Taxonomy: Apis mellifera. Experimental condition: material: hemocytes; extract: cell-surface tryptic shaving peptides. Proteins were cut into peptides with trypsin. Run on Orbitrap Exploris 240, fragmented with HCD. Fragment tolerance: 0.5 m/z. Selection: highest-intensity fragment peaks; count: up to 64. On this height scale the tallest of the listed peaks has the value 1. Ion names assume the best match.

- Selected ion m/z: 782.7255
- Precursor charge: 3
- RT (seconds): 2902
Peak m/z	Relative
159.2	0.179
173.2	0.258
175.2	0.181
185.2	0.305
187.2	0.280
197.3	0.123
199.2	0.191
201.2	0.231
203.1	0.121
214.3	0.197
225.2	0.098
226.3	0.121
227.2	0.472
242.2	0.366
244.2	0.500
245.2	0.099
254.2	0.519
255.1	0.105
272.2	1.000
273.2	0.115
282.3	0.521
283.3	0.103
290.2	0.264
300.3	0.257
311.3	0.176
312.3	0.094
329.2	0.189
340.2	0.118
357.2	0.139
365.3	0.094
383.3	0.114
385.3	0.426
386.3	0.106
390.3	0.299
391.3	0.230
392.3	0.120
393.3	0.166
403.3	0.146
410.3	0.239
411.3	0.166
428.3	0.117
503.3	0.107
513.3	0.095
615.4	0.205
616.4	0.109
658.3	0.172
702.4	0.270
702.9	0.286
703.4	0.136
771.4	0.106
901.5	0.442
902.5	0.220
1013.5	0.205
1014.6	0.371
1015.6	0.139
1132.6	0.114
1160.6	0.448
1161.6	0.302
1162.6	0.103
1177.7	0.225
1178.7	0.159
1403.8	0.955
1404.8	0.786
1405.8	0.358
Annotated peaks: 175.2 a(2) | 185.2 b(2)-18 | 203.1 b(2) | 226.3 y(2)-18 | 227.2 y(2)-17 | 244.2 y(2) | 272.2 b(3)-18 | 290.2 b(3) | 385.3 b(4)-18 | 386.3 b(4)-18 iso1 | 391.3 y(3) | 393.3 y(10)^3+ | 403.3 b(4) | 503.3 a(5) | 513.3 b(5)-18 | 615.4 y(5) | 616.4 y(5) iso1 | 702.4 y(12)^2+ | 901.5 y(8) | 902.5 y(8) iso1 | 1014.6 y(9) | 1015.6 y(9) iso1 | 1160.6 y(10)-17 | 1161.6 y(10)-17 iso1 | 1177.7 y(10) | 1178.7 y(10) iso1 | 1403.8 y(12) | 1404.8 y(12) iso1
Proposed peptide: DSSLQISVIPEYLGNDSHFPK
Posterior probability: 0.99
Modified residues: none; Formula: C105H160N26O35; Monoisotopic mass: 2345.1539 Da; Error: +0.3 ppm; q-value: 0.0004; Observed mass: 2345.155 Da; Order taken from the database: D1-S2, Q5-I9, P10-E11, G14-D16, S17-H18, P20-K21